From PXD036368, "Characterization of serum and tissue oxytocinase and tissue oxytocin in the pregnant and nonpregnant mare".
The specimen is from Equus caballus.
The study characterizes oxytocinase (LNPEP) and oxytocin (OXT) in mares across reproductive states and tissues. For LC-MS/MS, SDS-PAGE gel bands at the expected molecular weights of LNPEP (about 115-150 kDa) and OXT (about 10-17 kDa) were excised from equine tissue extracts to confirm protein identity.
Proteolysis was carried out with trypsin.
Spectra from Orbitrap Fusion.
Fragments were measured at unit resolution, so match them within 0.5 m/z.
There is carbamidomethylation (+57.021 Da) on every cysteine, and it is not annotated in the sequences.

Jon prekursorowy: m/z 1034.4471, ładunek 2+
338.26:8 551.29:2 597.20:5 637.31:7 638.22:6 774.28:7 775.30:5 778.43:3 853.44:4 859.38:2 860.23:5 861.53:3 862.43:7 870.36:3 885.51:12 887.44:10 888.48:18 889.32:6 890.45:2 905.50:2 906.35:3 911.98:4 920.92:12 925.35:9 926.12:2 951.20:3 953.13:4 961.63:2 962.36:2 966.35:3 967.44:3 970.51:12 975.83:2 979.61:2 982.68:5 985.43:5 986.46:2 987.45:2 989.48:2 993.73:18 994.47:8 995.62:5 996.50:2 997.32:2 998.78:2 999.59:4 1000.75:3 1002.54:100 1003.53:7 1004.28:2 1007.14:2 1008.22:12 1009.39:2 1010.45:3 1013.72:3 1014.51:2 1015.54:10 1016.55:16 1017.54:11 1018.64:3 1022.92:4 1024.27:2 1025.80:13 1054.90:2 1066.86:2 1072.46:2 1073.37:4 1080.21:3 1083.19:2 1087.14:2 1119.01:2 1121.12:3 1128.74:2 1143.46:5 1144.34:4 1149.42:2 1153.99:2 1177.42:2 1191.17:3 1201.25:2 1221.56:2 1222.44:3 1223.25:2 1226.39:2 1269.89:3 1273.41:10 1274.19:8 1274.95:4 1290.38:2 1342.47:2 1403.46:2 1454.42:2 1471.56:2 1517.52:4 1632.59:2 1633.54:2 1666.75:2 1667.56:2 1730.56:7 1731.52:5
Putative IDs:
1. NIAHDNLM[Oxidation]AM[Oxidation]AQESGDYR (prob. 99%)
Molecular formula: C83H130N26O32S2; Calculated monoisotopic mass: 2066.8786 Da; Precursor mass error: +0.5 ppm; Matched intensity: 16%; Cleavages seen: 8 of 17; Protein: C4a anaphylatoxin (LOC100059239, A0A9L0R7H5); Measured neutral mass: 2066.880 Da
Peaks accounted for: 338.26 is y2, 551.29 is b5, 597.20 is y5, 778.43 is b7, 885.51 is y15++, 920.92 is y16++, 925.35 is y8 or b8, 1273.41 is y11-NH3, 1290.38 is y11, 1342.47 is b12, 1471.56 is b13, 1517.52 is y13, 1632.59 is y14, 1633.54 is y14 isotope, 1730.56 is b16, 1731.52 is b16 isotope